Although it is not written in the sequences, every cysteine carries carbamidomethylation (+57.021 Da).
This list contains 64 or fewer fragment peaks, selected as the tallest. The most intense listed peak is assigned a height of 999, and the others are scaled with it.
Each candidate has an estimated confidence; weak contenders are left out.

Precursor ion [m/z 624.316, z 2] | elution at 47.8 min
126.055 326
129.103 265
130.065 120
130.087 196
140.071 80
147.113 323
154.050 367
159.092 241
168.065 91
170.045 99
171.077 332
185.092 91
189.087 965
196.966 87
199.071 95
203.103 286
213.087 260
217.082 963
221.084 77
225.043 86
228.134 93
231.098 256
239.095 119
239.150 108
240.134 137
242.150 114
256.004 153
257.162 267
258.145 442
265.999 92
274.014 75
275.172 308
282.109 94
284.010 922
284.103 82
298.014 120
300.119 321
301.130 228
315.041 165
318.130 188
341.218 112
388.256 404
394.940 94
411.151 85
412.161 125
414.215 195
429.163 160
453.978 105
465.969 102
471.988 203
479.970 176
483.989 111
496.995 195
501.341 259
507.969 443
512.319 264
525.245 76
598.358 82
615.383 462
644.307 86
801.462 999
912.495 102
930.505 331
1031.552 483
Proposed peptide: SETEWNLLQK (99%)
Modifications: none | Elemental formula: C55H86N14O19 | Monoisotopic mass: 1246.6194 Da | Protein match: Rab GTPase-binding effector protein 1 (RABEP1, Q15276) | Position in protein: 511-520 | Organism: Homo sapiens | Neutral mass: 1246.617 Da | Order not fixed by the main ion series: S1-E2
Assignments: 147.113 = y1, 275.172 = y2, 388.256 = y3, 501.341 = y4, 615.383 = y5, 801.462 = y6, 930.505 = y7, 1031.552 = y8, 217.082 = b2, 318.130 = b3, 129.103 = y1-H2O, 130.087 = y1-NH3, 257.162 = y2-H2O, 258.145 = y2-NH3, 598.358 = y5-NH3, 912.495 = y7-H2O, 199.071 = b2-H2O, 300.119 = b3-H2O, 429.163 = b4-H2O, 189.087 = a2, 203.103 = internal ET-CO, 213.087 = internal ET-H2O, 228.134 = internal NL, 231.098 = internal ET, 242.150 = internal LQ, 301.130 = internal WN, 341.218 = internal NLL, 414.215 = internal WNL, 159.092 = Imm-W

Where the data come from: In terms of species, the sample is from Homo sapiens. Fragment ions were generated by HCD.